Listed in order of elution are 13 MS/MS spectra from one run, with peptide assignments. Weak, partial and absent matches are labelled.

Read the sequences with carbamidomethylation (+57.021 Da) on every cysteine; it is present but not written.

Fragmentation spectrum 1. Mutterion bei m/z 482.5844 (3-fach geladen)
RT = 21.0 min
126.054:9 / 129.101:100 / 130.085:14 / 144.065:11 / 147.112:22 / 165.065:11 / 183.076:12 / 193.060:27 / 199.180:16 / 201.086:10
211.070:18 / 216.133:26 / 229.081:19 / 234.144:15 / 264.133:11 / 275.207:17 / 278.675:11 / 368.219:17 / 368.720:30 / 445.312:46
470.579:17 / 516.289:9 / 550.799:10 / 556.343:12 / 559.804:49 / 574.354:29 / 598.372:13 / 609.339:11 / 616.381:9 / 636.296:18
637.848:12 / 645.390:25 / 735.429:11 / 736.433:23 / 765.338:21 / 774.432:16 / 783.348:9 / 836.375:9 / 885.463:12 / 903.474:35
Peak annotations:
129.101	y1-H2O
559.804	y10++
445.312	y4
903.474	y8
574.354	y5
216.133	SK internal
645.390	y6
147.112	y1
229.081	b2
211.070	b2-H2O
275.207	y2
774.432	y7
130.085	y1-NH3
637.848	y12++
556.343	y5-H2O
885.463	y8-H2O
144.065	a1
278.675	y5-H2O++
609.339	y11++
201.086	a2
550.799	y10-H2O++
516.289	y9++
783.348	b7-H2O
Peptide call: (+42.01)-EGVSKEEAEGLKK [good, 90%]
Modifications: acetylation on the N-terminus; Theoretical neutral mass: 1444.7409 Da

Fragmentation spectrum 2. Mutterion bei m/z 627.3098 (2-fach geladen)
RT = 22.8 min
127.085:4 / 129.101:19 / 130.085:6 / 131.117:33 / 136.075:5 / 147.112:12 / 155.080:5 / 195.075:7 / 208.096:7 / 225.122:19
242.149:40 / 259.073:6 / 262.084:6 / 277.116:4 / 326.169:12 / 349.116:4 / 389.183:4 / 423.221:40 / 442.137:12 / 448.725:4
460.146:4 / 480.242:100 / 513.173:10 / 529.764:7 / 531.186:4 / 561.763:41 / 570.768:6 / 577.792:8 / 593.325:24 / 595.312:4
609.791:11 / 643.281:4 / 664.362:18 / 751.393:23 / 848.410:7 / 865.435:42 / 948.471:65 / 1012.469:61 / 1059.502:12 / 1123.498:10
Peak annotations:
480.242	y4
948.471	y9-CH4SO
1012.469	y9
865.435	y8
561.763	y10-H2O++
242.149	b2
423.221	y3
593.325	y5
751.393	y7
225.122	b2-NH3
129.101	y1-H2O
664.362	y6
147.112	y1
1123.498	y10-NH3
848.410	y8-NH3
262.084	M(+15.99)N internal
570.768	y10++
130.085	y1-NH3
136.075	immonium Y
389.183	b3
349.116	M(+15.99)NS internal
277.116	P(+15.99)Y internal
643.281	b6-H2O
595.312	precursor-CH4SO++
Peptide call: IQM(+15.99)NSAIGP(+15.99)YK [fair, 65%]; else other [speculative, 35%]

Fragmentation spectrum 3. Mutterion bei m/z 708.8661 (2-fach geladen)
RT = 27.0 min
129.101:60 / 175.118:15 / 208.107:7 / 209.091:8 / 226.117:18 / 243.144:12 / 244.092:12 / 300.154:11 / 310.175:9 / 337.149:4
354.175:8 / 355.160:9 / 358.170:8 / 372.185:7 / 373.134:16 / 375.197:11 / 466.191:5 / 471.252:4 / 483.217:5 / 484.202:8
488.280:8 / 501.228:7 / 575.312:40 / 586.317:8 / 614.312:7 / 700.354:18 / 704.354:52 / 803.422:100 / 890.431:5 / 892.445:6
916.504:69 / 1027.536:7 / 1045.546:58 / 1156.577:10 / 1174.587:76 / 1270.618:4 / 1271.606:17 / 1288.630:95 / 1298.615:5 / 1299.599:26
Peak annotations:
803.422	y7
1288.630	y11
1174.587	y10
916.504	y8
1045.546	y9
704.354	y6
575.312	y5
700.354	precursor-NH3++
226.117	b2-NH3
1271.606	y11-NH3
373.134	NEE internal
175.118	y1
244.092	NE internal
243.144	b2
375.197	y3
1156.577	y10-H2O
355.160	b3-NH3
484.202	b4-NH3
354.175	b3-H2O
488.280	y4
358.170	y3-NH3
586.317	a5
1027.536	y9-H2O
614.312	b5
501.228	b4
372.185	b3
483.217	b4-H2O
1270.618	y11-H2O
471.252	y4-NH3
Peptide call: KNEEIVESLGE(+14.02)R [good, 90%]
Modifications: methylation on E11; Theoretical neutral mass: 1415.7256 Da

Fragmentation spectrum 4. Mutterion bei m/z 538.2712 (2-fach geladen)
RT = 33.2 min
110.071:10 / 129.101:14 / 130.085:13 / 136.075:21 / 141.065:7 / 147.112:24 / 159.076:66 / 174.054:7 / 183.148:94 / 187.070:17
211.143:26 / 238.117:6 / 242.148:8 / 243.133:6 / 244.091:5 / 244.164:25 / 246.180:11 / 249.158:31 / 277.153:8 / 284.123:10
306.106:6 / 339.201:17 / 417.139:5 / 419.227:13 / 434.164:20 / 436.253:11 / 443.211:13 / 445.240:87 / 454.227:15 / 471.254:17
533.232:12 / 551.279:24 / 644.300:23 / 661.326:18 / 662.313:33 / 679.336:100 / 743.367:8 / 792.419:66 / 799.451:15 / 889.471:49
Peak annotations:
679.336	y5
183.148	PI-CO internal
445.240	y7++
159.076	a2
792.419	y6
889.471	y7
662.313	y5-NH3
211.143	PI internal
147.112	y1
551.279	y4
644.300	PIQDW(+3.99) internal
434.164	QDW(+3.99) internal
661.326	y5-H2O
339.201	PIQ internal
187.070	b2
454.227	PIQD internal
129.101	y1-H2O
419.227	y3-NH3
130.085	y1-NH3
533.232	QDW(+3.99)V internal
246.180	y2
436.253	y3
284.123	b3
743.367	PIQDW(+3.99)V internal
242.148	IQ internal
306.106	DW(+3.99) internal
244.091	QD internal
Peptide call: DAPIQDW(+3.99)VK [good, 90%]
Modifications: oxidation to kynurenine on W7; Theoretical neutral mass: 1074.5346 Da

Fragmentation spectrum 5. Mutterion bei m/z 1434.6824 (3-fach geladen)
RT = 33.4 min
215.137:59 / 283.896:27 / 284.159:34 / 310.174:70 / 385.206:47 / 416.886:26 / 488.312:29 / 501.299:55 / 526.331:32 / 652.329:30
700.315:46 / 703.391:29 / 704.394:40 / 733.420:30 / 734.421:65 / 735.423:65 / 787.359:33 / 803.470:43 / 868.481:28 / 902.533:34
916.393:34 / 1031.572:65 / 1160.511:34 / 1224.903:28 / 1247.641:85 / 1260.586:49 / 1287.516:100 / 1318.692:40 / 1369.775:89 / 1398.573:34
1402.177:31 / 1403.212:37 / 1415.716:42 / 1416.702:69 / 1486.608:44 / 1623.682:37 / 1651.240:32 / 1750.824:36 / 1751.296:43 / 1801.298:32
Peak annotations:
1287.516	y10
310.174	y2
215.137	b2
385.206	b4-H2O
700.315	y5
1486.608	y12
1751.296	y29++
1623.682	y13
916.393	y7
1398.573	y11-NH3
284.159	b3-H2O
787.359	y6
1651.240	y27++
Peptide call: LTSTLNGISILN(+0.98)DKQHVDHYTLVNHAQPNCESFQDYK at M+1 [tentative, 45%]; else LTSTLNGISILNDKQHVDHYTLVN(+0.98)HAQPNCESFQDYK at M+1 [speculative, 30%]; else LTSTLNGISILNDKQ(+0.98)HVDHYTLVNHAQPNCESFQDYK at M+1 [speculative, 10%]; else LTSTLN(+0.98)GISILNDKQHVDHYTLVNHAQPNCESFQDYK at M+1 [speculative, 5%]

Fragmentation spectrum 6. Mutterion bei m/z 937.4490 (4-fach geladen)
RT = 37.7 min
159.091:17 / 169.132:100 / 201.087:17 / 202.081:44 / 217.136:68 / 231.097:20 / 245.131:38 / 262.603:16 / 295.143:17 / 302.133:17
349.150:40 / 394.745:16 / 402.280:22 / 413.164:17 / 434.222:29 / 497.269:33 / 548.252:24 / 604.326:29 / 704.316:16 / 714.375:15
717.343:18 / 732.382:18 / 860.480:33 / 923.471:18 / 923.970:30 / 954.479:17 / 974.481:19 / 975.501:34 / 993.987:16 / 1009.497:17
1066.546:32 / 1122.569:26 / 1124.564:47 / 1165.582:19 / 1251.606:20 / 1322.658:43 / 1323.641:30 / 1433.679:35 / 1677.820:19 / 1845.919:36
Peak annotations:
217.136	a2
202.081	SN internal
1322.658	y12
349.150	SNF internal
245.131	b2
1845.919	y17
1433.679	y13-NH3
975.501	y9
860.480	y8
1066.546	y20++
923.970	y17++ M+1
604.326	y6
434.222	y4
1122.569	y10
231.097	TE internal
1251.606	y11
1677.820	y15
923.471	y17++
717.343	y13-NH3++
732.382	y7
302.133	TEA internal
295.143	FF internal
201.087	EA internal
714.375	y7-H2O
Peptide call: LMSNFFAQTEALM(+15.99)N(+0.98)GKTPAQVQAEFDKQGLSAEK [fair, 70%]; else LMSN(+0.98)FFAQTEALM(+15.99)NGKTPAQVQAEFDKQGLSAEK [speculative, 15%]; else other [speculative, 15%]

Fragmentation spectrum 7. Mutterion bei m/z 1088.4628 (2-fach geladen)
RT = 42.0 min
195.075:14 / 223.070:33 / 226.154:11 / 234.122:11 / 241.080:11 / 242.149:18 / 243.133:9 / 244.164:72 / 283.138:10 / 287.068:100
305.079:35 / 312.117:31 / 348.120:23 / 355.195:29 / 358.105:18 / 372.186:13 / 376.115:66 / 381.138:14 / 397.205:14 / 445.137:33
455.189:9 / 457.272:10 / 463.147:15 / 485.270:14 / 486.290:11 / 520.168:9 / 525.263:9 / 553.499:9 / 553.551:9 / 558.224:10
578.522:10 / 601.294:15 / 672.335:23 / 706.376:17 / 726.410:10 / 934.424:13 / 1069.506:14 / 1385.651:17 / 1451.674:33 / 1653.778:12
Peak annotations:
287.068	b2-H2O
244.164	y2
376.115	b3
305.079	b2
445.137	b4-H2O
312.117	b3-CH4SO
355.195	y3-H2O
348.120	a3
358.105	b3-H2O
706.376	y6
463.147	b4
1069.506	y9
486.290	y4
226.154	y2-H2O
241.080	b2-CH4SO
455.189	SFGY internal
243.133	LE internal
Peptide call: (+42.01)-M(+15.99)DASAEETDVESFGYLEPK [tentative, 40%]; else other [tentative, 60%]

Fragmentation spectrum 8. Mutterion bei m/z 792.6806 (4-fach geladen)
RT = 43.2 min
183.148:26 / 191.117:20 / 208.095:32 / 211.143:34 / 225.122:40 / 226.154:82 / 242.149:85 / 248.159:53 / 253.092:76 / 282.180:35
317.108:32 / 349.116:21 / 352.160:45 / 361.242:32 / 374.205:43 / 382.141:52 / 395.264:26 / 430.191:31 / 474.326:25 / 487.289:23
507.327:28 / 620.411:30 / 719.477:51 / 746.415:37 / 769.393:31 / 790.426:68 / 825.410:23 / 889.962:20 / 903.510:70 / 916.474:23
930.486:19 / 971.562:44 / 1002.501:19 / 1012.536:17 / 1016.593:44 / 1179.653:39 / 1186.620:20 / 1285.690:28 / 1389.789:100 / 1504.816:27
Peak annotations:
1389.789	y12
242.149	b2
903.510	y8
790.426	y7
248.159	y2
382.141	AFM(+31.99) internal
352.160	VHD internal
1016.593	y9
374.205	PLY internal
225.122	b2-NH3
1179.653	y10
282.180	PLA internal
361.242	y3
317.108	SND internal
430.191	ISND internal
620.411	PKPLAI internal
507.327	PKPLA internal
1504.816	y13
395.264	PLAI internal
474.326	y4
487.289	PLYI internal
349.116	M(+31.99)AN internal
889.962	b16++
Peptide call: IQAFM(+31.99)ANPKPLAIVHDPLYIISNDLLTK [speculative, 35%]; else other [fair, 65%]

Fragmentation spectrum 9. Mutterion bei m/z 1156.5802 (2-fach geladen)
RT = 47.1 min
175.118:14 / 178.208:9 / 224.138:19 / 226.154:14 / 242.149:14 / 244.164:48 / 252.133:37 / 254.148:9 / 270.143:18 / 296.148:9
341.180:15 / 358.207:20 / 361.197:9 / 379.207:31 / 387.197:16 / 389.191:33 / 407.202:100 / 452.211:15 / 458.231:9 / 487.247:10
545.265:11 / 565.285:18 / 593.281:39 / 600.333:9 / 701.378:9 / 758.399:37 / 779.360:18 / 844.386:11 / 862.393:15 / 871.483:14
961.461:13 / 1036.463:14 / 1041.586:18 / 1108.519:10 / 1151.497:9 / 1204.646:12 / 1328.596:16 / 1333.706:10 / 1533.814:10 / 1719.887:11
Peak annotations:
407.202	b3
244.164	y2
593.281	b4
758.399	y7
252.133	b2-H2O
389.191	b3-H2O
379.207	a3
358.207	y3
1041.586	y10
565.285	a4
779.360	b5
270.143	b2
1328.596	b10
341.180	y3-NH3
862.393	b6-H2O
226.154	y2-H2O
242.149	a2
871.483	y8
961.461	b7-H2O
1204.646	y11
1719.887	y15
487.247	y4
1533.814	y14
1108.519	b8
1333.706	y12
600.333	y5
701.378	y6
Peptide call: (+42.01)-NLHWWTVEYGLIGTIENPK [good, 90%]
Modifications: acetylation on the N-terminus; Theoretical neutral mass: 2311.1637 Da

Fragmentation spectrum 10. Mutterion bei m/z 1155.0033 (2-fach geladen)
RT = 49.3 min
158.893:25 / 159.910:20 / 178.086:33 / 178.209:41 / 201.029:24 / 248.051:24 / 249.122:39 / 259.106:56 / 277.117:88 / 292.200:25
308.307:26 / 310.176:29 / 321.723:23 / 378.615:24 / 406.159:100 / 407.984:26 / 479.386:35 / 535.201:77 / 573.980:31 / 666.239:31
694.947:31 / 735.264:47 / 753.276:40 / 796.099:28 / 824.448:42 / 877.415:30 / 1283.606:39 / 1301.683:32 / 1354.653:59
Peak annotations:
406.159	b3
277.117	b2
535.201	b4
1354.653	y12
259.106	b2-H2O
735.264	b6-H2O
824.448	y7
753.276	b6
249.122	a2
178.086	a1
666.239	b5
310.176	y2
Peptide call: (+42.01)-YAEEMSMAAAQMESLNSLYK [tentative, 40%]; else other [tentative, 60%]

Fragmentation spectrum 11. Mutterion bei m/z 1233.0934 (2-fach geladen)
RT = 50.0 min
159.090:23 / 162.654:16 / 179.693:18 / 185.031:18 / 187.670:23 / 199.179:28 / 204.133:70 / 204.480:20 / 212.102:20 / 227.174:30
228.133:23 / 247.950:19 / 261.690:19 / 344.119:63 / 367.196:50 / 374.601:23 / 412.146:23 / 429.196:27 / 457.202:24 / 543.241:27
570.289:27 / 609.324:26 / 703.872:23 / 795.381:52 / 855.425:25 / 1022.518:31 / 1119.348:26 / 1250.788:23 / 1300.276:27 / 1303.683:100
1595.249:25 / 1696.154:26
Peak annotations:
1303.683	y12
204.133	y2
344.119	NND internal
795.381	y7
367.196	y3
1022.518	y9
227.174	b2
199.179	a2
429.196	LGQ(+0.98)E internal
570.289	b5
609.324	y5
855.425	y16++
457.202	LNND internal
159.090	immonium W
228.133	LN internal
Peptide call: ILNNDWGSFDPLANLGQ(+0.98)ELYGK [good, 85%]; else other [speculative, 15%]
Modifications: deamidation on Q17; Theoretical neutral mass: 2464.1911 Da

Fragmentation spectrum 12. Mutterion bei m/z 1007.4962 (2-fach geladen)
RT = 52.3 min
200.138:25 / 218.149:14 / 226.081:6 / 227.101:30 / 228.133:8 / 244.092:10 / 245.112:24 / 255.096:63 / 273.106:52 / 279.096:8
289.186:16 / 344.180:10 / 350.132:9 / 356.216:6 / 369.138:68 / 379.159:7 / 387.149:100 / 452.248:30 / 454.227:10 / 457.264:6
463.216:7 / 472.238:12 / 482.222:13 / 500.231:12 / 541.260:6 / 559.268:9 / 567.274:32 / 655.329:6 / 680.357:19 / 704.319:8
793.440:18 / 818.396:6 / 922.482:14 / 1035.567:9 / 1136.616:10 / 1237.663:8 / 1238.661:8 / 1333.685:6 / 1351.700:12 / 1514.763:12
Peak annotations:
387.149	b3
369.138	b3-H2O
255.096	b2-H2O
273.106	b2
567.274	y5
452.248	y4
200.138	y2-H2O
245.112	a2
680.357	y6
793.440	y7
289.186	y3
922.482	y8
218.149	y2
482.222	b4-H2O
1514.763	y13
1351.700	y12
500.231	b4
472.238	a4
244.092	EN internal
1136.616	y10
344.180	TLE internal
350.132	DYA internal
1035.567	y9
1238.661	y11 M+1
228.133	NI internal
279.096	DY internal
1237.663	y11
463.216	IDYA internal
379.159	YNT internal
1333.685	y12-H2O
226.081	EN-H2O internal
356.216	LEI internal
457.264	TLEI internal
Peptide call: (+42.01)-TENIYNTTLEIIDYAAK [fair, 80%]; else other [speculative, 20%]

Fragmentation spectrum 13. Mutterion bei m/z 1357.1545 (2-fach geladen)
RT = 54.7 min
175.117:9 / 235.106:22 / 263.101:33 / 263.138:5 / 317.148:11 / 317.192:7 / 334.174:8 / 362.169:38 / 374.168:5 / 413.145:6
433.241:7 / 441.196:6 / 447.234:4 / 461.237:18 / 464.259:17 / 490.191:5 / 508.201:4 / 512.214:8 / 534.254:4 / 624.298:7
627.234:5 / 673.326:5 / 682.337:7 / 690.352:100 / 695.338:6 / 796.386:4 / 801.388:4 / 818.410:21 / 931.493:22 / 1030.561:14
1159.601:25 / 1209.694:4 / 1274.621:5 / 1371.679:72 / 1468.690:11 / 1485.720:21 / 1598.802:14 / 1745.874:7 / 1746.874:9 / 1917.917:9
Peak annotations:
690.352	y6
1371.679	y12
362.169	b3
263.101	b2
1159.601	y10
931.493	y8
235.106	a2
818.410	y7
1485.720	y13
461.237	b4
464.259	y4
1030.561	y9
1598.802	y14
1468.690	y13-NH3
1746.874	y15 M+1
175.117	y1
1917.917	y17
334.174	a3
624.298	b5
433.241	a4
317.192	y3
682.337	PDEVLQ internal
1745.874	y15
441.196	PDEV internal
695.338	b6
673.326	y6-NH3
1274.621	y11
374.168	PEF internal
263.138	VY internal
801.388	y7-NH3
447.234	y4-NH3
796.386	b7
Peptide call: N(+0.98)FVVYATGDFLNPDEVLQPEFAAR [firm, 98%]
Modifications: deamidation on N1; Theoretical neutral mass: 2712.3071 Da

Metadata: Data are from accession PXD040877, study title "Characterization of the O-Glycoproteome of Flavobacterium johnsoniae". Sample species: Flavobacterium johnsoniae UW101. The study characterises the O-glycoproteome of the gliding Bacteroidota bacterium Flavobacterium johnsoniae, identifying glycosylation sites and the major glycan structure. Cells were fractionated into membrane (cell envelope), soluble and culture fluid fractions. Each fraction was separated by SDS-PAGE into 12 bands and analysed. Sample details: strain: UW101; material: soluble fraction; extract: SDS-PAGE gel bands, trypsin digest. Enzymatic digestion was performed using trypsin. Measured on Orbitrap Fusion Lumos.